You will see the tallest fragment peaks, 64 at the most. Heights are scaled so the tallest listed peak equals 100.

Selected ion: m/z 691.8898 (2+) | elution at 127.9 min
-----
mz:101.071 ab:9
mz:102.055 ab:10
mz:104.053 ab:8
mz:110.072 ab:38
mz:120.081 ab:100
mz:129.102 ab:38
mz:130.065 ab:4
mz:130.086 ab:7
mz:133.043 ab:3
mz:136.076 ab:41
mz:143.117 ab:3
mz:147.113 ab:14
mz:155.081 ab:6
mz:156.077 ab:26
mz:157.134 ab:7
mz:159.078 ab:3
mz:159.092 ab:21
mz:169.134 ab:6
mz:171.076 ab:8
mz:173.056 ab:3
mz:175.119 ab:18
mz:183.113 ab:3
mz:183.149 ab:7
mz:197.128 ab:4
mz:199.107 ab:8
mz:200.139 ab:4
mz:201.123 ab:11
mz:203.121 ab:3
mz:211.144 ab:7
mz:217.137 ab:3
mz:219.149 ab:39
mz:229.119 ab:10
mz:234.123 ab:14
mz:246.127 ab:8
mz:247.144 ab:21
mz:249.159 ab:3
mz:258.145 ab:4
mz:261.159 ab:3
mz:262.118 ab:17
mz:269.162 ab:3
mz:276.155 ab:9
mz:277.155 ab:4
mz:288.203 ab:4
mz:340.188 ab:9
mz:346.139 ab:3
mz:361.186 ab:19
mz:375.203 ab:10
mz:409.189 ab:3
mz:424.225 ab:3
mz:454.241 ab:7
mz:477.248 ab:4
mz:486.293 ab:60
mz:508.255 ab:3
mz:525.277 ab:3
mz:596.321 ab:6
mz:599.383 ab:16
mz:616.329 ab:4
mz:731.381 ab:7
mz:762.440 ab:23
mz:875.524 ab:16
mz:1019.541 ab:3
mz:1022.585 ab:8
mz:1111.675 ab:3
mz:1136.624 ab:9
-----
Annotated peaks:
imm. E: 102.055
imm. F: 120.081
y1-18: 129.102
y1-17: 130.086
imm. Y: 136.076
y1: 147.113
internal-LP-28: 183.149
internal-LP: 211.144
a2: 219.149
internal-FN-28: 234.123
b2: 247.144
internal-LY-28: 249.159
y2-18: 258.145
internal-FL: 261.159
internal-FN: 262.118
y2: 276.155
internal-LY: 277.155
internal-PIE: 340.188
b3: 361.186
internal-NFL: 375.203
internal-FNF: 409.189
internal-FLY: 424.225
y4: 486.293
b4: 508.255
y5: 599.383
y6: 762.440
y7: 875.524
y8: 1022.585
Peptide: VFNFLYLPIEK
ID confidence: very strong, 99%
Mods: none; Chemical formula: C70H103N13O16; Calculated monoisotopic mass: 1381.7646 Da; Error: +0.3 ppm; Matched intensity: 65%; Protein match: C2 domain-containing protein (NEMVEDRAFT_v1g98802, A7RZG6); Residues: 1660-1670; Organism: Nematostella vectensis; Order taken from the database: V1-F2, P8-I9

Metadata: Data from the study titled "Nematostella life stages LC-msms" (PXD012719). The sample was obtained from Nematostella vectensis. The protein sample was treated with trypsin for digestion. Instrument: Q Exactive, HCD.